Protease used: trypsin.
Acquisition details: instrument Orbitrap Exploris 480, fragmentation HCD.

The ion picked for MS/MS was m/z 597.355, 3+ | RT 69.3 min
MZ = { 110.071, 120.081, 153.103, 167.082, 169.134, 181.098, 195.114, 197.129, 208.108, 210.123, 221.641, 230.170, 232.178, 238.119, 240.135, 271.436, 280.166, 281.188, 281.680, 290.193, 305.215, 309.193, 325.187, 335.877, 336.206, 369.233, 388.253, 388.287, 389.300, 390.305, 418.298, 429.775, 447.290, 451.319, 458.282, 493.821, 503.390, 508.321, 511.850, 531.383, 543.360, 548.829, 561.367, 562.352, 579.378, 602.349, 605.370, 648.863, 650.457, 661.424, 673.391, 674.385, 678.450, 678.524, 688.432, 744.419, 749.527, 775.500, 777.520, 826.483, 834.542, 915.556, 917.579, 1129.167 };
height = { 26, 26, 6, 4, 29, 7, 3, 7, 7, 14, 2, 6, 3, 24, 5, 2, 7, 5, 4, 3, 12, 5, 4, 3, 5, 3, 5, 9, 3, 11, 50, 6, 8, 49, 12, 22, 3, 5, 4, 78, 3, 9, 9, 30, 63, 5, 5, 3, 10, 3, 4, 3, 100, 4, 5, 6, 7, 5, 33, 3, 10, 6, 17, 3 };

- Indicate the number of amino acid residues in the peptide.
  10 residues in total.

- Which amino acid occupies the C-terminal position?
  It is lysine (K).

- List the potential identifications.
  [TMTpro]-IIFVGT[Phospho]PVQK[TMTpro], almost certain

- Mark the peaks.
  [(120.081, "immonium F"), (169.134, "internal PV-CO"), (197.129, "internal PV"), (281.680, "y2-NH3 2+"), (290.193, "y2 2+"), (305.215, "intact tag"), (325.187, "internal PVQ"), (388.253, "y4 2+"), (390.305, "a1"), (418.298, "b1"), (429.775, "y5-H3PO4 2+"), (451.319, "y1"), (458.282, "y6-H3PO4 2+"), (503.390, "a2"), (531.383, "b2"), (561.367, "y2-H2O"), (562.352, "y2-NH3"), (579.378, "y2"), (650.457, "a3"), (661.424, "y3-NH3"), (678.450, "b3"), (749.527, "a4"), (775.500, "y4"), (777.520, "b4"), (834.542, "b5"), (915.556, "y6-H3PO4"), (917.579, "b6-H3PO4")]

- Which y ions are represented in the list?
  y1, y2 and y4.

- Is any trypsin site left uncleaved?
  No site was missed.

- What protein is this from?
  Proliferation marker protein Ki-67 (MKI67, P46013), residues 1310 to 1319.

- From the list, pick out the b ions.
  b1, b2, b3, b4 and b5.